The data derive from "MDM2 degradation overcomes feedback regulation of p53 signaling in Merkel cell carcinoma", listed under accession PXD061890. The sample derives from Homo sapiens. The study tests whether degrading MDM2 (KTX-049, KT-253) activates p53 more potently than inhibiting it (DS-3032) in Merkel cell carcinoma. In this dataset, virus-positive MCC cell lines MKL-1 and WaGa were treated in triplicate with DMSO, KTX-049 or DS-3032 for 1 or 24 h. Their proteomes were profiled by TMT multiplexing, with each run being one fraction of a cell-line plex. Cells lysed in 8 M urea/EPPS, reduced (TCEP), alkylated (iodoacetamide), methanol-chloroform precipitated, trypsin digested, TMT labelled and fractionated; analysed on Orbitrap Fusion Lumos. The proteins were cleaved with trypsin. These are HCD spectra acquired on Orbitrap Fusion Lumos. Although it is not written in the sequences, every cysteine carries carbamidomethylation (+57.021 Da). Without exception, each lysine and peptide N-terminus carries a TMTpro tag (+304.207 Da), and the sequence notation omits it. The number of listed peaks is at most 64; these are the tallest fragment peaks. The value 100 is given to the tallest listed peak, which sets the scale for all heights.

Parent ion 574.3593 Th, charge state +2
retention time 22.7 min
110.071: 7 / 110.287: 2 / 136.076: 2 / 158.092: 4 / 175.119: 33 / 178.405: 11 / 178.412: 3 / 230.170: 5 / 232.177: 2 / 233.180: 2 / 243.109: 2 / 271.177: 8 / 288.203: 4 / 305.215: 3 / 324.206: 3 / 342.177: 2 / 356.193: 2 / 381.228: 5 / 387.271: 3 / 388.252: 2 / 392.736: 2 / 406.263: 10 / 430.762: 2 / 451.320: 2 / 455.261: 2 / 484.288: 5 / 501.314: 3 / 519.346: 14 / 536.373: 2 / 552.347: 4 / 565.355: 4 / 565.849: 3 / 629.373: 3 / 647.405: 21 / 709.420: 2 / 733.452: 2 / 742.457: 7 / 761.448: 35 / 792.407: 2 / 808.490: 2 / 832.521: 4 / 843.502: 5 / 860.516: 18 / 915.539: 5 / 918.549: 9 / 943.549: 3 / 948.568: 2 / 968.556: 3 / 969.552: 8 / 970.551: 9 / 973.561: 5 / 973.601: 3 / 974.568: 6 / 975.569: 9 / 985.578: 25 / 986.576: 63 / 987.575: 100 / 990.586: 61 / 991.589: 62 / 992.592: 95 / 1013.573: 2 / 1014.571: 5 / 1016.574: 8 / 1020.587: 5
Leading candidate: TLQNVLR [0.99]
PTMs: only the fixed ones
Molecular formula: C44[13C]7H91N13[15N]2O14
Precursor error: -0.4 ppm
Share of listed intensity explained: 26%
Protein's organism: Homo sapiens
Neutral mass: 1146.704 Da
Specificity: one end was not made by the enzyme
Residues the ladder does not order: none
Peak assignments: y1 175.119; y2 288.203; y3 387.271; y4 501.314; y5 629.373; y6 742.457; b1 406.263; b2 519.346; b3 647.405; b4 761.448; b5 860.516; b6 973.601; y1-NH3 158.092; y2-NH3 271.177; y4-NH3 484.288; a4 733.452; a5 832.521; parent-H2O^2 565.355; parent-NH3^2 565.849; int QNV 342.177; int LQN 356.193; int LQNV 455.261; tag ion 305.215